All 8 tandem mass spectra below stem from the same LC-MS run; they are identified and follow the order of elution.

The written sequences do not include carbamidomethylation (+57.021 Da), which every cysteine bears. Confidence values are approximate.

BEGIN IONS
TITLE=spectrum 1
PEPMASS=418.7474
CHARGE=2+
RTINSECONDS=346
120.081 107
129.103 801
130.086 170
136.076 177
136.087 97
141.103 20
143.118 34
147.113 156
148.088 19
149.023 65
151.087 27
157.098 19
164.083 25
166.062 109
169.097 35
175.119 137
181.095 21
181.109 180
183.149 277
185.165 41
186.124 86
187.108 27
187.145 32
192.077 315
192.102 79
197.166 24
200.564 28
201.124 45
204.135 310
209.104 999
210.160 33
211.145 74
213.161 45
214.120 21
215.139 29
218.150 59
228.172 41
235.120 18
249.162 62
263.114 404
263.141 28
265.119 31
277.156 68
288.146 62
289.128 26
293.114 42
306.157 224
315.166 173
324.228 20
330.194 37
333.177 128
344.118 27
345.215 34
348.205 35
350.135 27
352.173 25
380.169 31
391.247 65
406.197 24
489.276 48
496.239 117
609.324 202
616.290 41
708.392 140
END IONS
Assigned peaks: y(1)+ +K 147.113, y(2)+ +G 204.135, y(3)+ +E 333.177, y(4)+ +Y 496.239, y(5)+ +L 609.324, y(6)+ +V 708.392, b(2)+ +KV 228.172, y(1)-H2O+ 129.103, y(1)-NH3+ 130.086, y(2)-H2O+ 186.124, y(2)-NH3+ 187.108, y(3)-H2O+ 315.166, b(2)-H2O+ 210.160, b(2)-NH3+ 211.145, b(3)-NH3+ 324.228, int YEG 350.135, int LYE 406.197, imm. Y 136.076
Suggested sequence: KVLYEGK
Confidence in the match: 99%
Competing matches: none
Formula: C39H65N9O11 | Calculated monoisotopic mass: 835.4804 Da | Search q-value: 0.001

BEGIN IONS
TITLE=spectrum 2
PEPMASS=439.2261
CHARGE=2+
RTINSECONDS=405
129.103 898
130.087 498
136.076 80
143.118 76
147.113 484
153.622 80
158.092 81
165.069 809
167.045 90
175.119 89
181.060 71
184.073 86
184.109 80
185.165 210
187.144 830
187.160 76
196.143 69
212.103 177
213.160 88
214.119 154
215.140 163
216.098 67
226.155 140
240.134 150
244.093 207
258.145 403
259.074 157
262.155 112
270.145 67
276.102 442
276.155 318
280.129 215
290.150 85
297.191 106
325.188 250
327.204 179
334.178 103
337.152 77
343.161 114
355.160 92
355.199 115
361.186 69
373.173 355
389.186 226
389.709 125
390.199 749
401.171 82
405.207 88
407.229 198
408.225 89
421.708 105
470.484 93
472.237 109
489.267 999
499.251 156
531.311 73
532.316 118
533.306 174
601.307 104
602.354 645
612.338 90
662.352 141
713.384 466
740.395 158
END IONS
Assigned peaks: y(1)+ +K 147.113, y(2)+ +E 276.155, y(3)+ +N 390.199, y(4)+ +V 489.267, y(5)+ +I 602.354, b(2)+ +M[Oxidation]Q 276.102, b(3)+ +I 389.186, y(1)-H2O+ 129.103, y(1)-NH3+ 130.087, y(2)-H2O+ 258.145, y(3)-NH3+ 373.173, y(4)-NH3+ 472.237, y(6)-NH3+ 713.384, b(2)-CH4SO+ 212.103, b(2)-NH3+ 259.074, b(3)-CH4SO+ 325.188, parent-CH4SO++ 407.229, int IV-CO 185.165, int IV 213.160, int VN 214.119, int NE-CO 216.098, int NE 244.093, int IVN 327.204, int VNE 343.161
Suggested sequence: M[Oxidation]QIVNEK
Confidence in the match: 99%
Competing matches: none
Formula: C36H64N10O13S | Calculated monoisotopic mass: 876.4375 Da | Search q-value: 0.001

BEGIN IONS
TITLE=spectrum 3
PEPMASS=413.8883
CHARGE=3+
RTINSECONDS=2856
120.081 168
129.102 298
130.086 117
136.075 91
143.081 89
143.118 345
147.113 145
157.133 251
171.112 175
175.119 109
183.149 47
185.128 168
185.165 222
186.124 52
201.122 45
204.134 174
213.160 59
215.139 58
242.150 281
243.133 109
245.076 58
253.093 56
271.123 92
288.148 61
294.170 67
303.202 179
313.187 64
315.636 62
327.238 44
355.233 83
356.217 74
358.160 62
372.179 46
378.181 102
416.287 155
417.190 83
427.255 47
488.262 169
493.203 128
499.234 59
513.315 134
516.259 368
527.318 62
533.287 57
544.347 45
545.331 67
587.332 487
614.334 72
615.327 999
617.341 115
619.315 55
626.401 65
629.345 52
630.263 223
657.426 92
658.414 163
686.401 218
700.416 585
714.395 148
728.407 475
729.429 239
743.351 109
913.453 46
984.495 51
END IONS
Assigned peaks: y(1)+ +K 147.113, y(3)+ +CA 378.181, y(4)+ +D 493.203, y(5)+ +H 630.263, y(5)++ 315.636, y(6)+ +I 743.351, y(6)++ 372.179, y(8)+ +GL 913.453, y(9)+ +A 984.495, b(2)+ +AA 143.081, y(1)-H2O+ 129.102, y(1)-NH3+ 130.086, y(2)-NH3+ 201.122, b(8)-H2O+ 729.429
Suggested sequence: AALAGLIHDCAK
Confidence in the match: 90%
Competing matches: none
Formula: C53H90N16O16S | Calculated monoisotopic mass: 1238.6441 Da | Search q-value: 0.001

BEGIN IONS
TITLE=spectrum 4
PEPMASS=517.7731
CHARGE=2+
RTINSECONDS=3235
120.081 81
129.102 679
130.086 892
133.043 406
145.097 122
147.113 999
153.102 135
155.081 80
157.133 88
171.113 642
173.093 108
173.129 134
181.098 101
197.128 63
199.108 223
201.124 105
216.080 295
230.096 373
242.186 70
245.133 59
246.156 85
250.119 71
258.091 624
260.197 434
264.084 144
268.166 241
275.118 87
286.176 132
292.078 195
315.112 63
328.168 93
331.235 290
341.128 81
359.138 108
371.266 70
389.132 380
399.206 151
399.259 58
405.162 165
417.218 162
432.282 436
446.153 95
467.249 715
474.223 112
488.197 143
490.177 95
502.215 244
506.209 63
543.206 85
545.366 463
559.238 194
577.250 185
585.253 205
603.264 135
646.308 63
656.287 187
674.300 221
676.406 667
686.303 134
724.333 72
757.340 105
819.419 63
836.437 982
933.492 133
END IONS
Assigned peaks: y(1)+ +K 147.113, y(2)+ +I 260.197, y(3)+ +A 331.235, y(4)+ +T 432.282, y(5)+ +L 545.366, y(6)+ +M 676.406, y(7)+ +C 836.437, y(8)+ +P 933.492, y(8)++ 467.249, b(2)+ +TP 199.108, b(3)+ +C 359.138, b(4)+ +M 490.177, b(5)+ +L 603.264, y(1)-H2O+ 129.102, y(1)-NH3+ 130.086, y(2)-H2O+ 242.186, y(7)-NH3+ 819.419, b(2)-H2O+ 181.098, b(3)-H2O+ 341.128, b(5)-H2O+ 585.253, b(6)-H2O+ 686.303, b(7)-H2O+ 757.340, a(2)+ 171.113, int TA-CO 145.097, int TA-H2O 155.081, int TA 173.093, int PC-CO 230.096, int ML 245.133, int PC 258.091, int CM-CO 264.084, int LTA-H2O 268.166, int LTA 286.176, int CM 292.078, int PCM 389.132, int LTAI 399.259, int CML 405.162, int MLTA 417.218, int PCML 502.215, int CMLT 506.209, int PCMLTA 674.300, imm. C(cam) 133.043
Suggested sequence: TPCMLTAIK
Confidence in the match: 99%
Competing matches: none
Formula: C44H79N11O13S2 | Calculated monoisotopic mass: 1033.5300 Da | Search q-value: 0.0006

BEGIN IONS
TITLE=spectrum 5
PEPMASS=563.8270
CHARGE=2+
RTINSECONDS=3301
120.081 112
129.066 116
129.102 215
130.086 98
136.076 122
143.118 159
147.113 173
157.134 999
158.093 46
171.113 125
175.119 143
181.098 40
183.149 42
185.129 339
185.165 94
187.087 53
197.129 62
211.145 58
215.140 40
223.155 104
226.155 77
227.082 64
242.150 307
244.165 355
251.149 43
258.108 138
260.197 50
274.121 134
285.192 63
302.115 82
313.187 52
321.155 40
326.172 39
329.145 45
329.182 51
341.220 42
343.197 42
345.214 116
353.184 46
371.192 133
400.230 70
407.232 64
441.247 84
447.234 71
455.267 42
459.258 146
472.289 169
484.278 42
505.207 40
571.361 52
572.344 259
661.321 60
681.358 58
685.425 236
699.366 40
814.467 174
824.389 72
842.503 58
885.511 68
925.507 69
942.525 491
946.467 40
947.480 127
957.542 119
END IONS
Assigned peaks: y(1)+ +K 147.113, y(2)+ +P 244.165, y(3)+ +T 345.214, y(4)+ +N 459.258, y(5)+ +I 572.344, y(6)+ +I 685.425, y(7)+ +E 814.467, y(8)+ +A 885.511, y(9)+ +G 942.525, b(2)+ +AL 185.129, b(3)+ +G 242.150, b(4)+ +A 313.187, y(1)-H2O+ 129.102, y(1)-NH3+ 130.086, y(2)-H2O+ 226.155, y(4)-H2O+ 441.247, y(9)-NH3+ 925.507, a(2)+ 157.134, a(4)+ 285.192, int GA 129.066, int LG-CO 143.118, int LG 171.113, int GAE 258.108, int INT 329.182, int IIN 341.220, int LGAE 371.192
Suggested sequence: ALGAEIINTPK
Confidence in the match: 99%
Competing matches: none
Formula: C50H87N13O16 | Calculated monoisotopic mass: 1125.6394 Da | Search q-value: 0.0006

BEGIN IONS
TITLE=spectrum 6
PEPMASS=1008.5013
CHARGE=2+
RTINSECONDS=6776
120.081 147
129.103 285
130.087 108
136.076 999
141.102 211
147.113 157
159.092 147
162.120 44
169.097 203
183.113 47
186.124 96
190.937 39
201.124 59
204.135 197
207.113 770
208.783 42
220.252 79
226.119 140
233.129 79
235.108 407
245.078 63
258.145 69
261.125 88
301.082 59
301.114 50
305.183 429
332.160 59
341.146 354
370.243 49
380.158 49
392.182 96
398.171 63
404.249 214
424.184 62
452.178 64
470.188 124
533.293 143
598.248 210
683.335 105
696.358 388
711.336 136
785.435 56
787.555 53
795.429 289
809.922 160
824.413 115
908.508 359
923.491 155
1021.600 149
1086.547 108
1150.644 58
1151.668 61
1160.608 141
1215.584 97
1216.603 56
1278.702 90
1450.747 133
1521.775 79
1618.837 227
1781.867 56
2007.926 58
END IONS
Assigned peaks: y(1)+ +K 147.113, y(2)+ +G 204.135, y(3)+ +T 305.183, y(4)+ +V 404.249, y(5)+ +E 533.293, y(6)+ +Y 696.358, y(7)+ +V 795.429, y(8)+ +L 908.508, y(9)+ +I 1021.600, y(11)+ +EQ 1278.702, y(13)+ +GD 1450.747, y(14)+ +A 1521.775, y(15)+ +P 1618.837, y(15)++ 809.922, b(2)+ +SF 235.108, b(3)+ +Y 398.171, y(1)-H2O+ 129.103, y(1)-NH3+ 130.087, y(2)-H2O+ 186.124, b(3)-H2O+ 380.158, a(2)+ 207.113, int PA-CO 141.102, int PA 169.097, int VT-H2O 183.113, int VT 201.124, int PAG 226.119, int YP-CO 233.129, int DE 245.078, int VTG 258.145, int YP 261.125, int YPA 332.160, int PAGD 341.146, int VYE 392.182, int PAGDE 470.188, int PAGDEQ 598.248, imm. F 120.081, imm. Y 136.076
Suggested sequence: SFYPAGDEQILVYEVTGK
Confidence in the match: 99%
Competing matches: none
Formula: C93H138N20O30 | Calculated monoisotopic mass: 2014.9888 Da | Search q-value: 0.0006

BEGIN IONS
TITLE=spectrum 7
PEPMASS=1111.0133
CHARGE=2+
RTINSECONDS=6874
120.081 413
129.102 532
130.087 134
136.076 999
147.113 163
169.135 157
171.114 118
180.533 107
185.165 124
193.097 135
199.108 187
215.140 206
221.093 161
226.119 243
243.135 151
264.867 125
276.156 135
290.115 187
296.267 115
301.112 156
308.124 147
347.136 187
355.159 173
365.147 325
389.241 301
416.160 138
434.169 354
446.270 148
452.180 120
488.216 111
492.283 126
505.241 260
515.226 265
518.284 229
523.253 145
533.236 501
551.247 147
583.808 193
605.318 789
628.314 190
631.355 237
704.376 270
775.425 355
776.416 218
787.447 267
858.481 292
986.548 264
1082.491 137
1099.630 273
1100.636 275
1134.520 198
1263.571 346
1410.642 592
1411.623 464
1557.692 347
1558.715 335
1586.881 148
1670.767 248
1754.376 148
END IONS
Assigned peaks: y(1)+ +K 147.113, y(2)+ +E 276.156, y(3)+ +L 389.241, y(4)+ +E 518.284, y(5)+ +S 605.318, y(6)+ +V 704.376, y(7)+ +A 775.425, y(10)+ +DED 1134.520, y(11)+ +E 1263.571, y(12)+ +F 1410.642, y(13)+ +F 1557.692, y(14)+ +L 1670.767, b(3)+ +SGY 308.124, b(4)+ +G 365.147, b(5)+ +S 452.180, b(6)+ +V 551.247, y(1)-H2O+ 129.102, y(1)-NH3+ 130.087, b(3)-H2O+ 290.115, b(4)-H2O+ 347.136, b(5)-H2O+ 434.169, b(6)-H2O+ 533.236, a(6)+ 523.253, int AV 171.114, int GY-CO 193.097, int EL-CO 215.140, int GY 221.093, int EL 243.135, imm. F 120.081, imm. Y 136.076
Suggested sequence: SGYGSVLFFEDEDAVSELEK
Confidence in the match: 99%
Competing matches: none
Formula: C99H145N21O37 | Calculated monoisotopic mass: 2220.0110 Da | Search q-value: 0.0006

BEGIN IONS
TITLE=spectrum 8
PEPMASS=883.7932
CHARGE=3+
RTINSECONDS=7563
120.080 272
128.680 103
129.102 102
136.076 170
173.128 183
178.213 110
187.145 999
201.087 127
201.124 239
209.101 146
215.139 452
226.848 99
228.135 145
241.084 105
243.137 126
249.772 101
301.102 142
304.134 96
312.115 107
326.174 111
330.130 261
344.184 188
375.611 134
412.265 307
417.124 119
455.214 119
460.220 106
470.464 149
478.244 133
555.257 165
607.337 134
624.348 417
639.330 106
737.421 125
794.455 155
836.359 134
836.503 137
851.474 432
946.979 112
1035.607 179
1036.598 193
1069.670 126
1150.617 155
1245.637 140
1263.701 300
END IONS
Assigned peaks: y(3)+ +HKK 412.265, y(5)+ +PD 624.348, y(6)+ +L 737.421, y(7)+ +G 794.455, y(8)+ +G 851.474, y(10)+ +AL 1035.607, y(11)+ +D 1150.617, y(12)+ +I 1263.701, b(2)+ +TL 215.139, b(3)+ +E 344.184, y(1)-H2O+ 129.102, b(3)-H2O+ 326.174, b(4)-H2O+ 455.214, b(6)-H2O+ 639.330, a(2)+ 187.145, int LS-CO 173.128, int EA 201.087, int LS 201.124, int LGG 228.135, int EEA 330.130, int GEDD 417.124, int PDHK 478.244
Suggested sequence: TLEEALSIGEDDIIDALGGLPDHKK
Confidence in the match: 90%
Competing matches: none
Formula: C115H189N29O42 | Calculated monoisotopic mass: 2648.3545 Da | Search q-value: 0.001

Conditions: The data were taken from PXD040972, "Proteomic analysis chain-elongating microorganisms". A chain-elongating enrichment culture dominated by Clostridium kluyveri was grown in batch bioreactors with ethanol as the only substrate (or with added acetate or butyrate) to test whether the catabolic stoichiometry shifts, for example to direct ethanol-to-hexanoate conversion. Whole-cell shotgun proteomics compared biomass from the inoculum with samples taken at the start of later metabolic phases of the ethanol-only batch, each injected in technical replicate. Sample conditions: organism: Clostridium kluyveri-dominated enrichment culture; material: cell pellet; medium: mineral medium. Peptides were produced with trypsin as the protease. Instrument: Q Exactive, HCD.